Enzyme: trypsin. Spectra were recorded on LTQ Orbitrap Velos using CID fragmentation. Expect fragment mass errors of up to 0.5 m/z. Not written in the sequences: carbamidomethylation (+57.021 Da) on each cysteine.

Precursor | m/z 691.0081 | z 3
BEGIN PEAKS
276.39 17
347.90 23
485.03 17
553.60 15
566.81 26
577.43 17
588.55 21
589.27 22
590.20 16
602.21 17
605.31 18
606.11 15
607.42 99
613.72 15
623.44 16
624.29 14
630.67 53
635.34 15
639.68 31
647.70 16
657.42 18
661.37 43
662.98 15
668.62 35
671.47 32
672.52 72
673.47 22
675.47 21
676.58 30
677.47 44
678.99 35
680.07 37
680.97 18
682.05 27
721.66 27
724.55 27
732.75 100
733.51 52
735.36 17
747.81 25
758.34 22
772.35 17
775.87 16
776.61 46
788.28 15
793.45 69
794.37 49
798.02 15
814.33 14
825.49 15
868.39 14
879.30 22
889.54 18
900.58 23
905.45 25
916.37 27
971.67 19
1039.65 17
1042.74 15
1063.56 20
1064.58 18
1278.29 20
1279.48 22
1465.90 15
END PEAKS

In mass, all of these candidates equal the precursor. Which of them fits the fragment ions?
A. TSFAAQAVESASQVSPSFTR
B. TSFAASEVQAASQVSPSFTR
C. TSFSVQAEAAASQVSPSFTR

Candidate A, TSFAAQAVESASQVSPSFTR. In terms of matched b and y ions, the counts are 13 for A, 8 for B and 10 for C.

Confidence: 0.99
Ion assignments:
276.39  y2
607.42  y5
347.90  y6(2+)
793.45  y7
1465.90  y14
868.39  y17(2+)
677.47  b7
776.61  b8
905.45  b9
1063.56  b11
732.75  b15(2+)
566.81  b12-18(2+)
889.54  b18-18(2+)
589.27  b6-17 or y5-18
639.68  b13(2+) or y12-18(2+)